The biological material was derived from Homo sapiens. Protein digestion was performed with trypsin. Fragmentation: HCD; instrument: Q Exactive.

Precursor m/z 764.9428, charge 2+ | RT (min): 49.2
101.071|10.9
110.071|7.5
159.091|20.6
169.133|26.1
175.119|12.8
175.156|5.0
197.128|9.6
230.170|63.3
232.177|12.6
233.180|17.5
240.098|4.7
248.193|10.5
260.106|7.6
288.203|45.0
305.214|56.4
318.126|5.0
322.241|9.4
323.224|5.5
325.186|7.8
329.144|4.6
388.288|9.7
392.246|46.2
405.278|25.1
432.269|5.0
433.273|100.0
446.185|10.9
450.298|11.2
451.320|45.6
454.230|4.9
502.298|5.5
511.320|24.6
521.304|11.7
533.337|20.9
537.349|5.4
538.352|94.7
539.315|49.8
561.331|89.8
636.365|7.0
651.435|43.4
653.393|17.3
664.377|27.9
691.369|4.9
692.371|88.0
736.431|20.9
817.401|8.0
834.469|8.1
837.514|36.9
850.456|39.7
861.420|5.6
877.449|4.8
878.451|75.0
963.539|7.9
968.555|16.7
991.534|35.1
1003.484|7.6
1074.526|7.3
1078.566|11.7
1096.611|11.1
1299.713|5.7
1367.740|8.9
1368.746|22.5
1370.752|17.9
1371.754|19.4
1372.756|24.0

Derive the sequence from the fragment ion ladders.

For precursor m/z 764.9428 and charge 2+: neutral mass 1527.871 Da.

y series from the C-terminal end, starting value H2O + H+ (19.018):
y1 451.320: +432.302 = K(+304.21)
y2 538.352: +87.032 = S
y3 651.435: +113.083 = L/I
y4 837.514: +186.079 = W
y5 968.555: +131.041 = M
y6 1096.611: +128.056 = Q
Delta mass, final y ion to intact peptide (MH+): 432.27 = Q with the terminal +304.21

In the b series, reading runs from the N-terminus and begins at a proton (1.007):
b1 433.273: +432.266 = Q with the terminal +304.21
b2 561.331: +128.058 = Q
b3 692.371: +131.040 = M
b4 878.451: +186.080 = W
b5 991.534: +113.083 = L/I
b6 1078.566: +87.032 = S
From the end of the b ladder to the whole peptide (MH+, less water): 432.30 = K(+304.21)

The sequence assigned to this spectrum is (tmtpro)-QQMWISK(tmtpro), and its computed mass is 1527.873 Da. Caveat: nothing in these steps tells L from I.

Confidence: 99%
Ion assignments:
immonium Q: 101.071
immonium W: 159.091
QM internal: 260.106
tag ion: 305.214
MW internal: 318.126
a1: 405.278
b1: 433.273
QMW internal: 446.185
y1: 451.320
a2: 533.337
y2: 538.352
b2: 561.331
y3: 651.435
a3: 664.377
b3: 692.371
y4: 837.514
a4: 850.456
b4-NH3: 861.420
b4: 878.451
a5: 963.539
y5: 968.555
b5: 991.534
b6: 1078.566
y6: 1096.611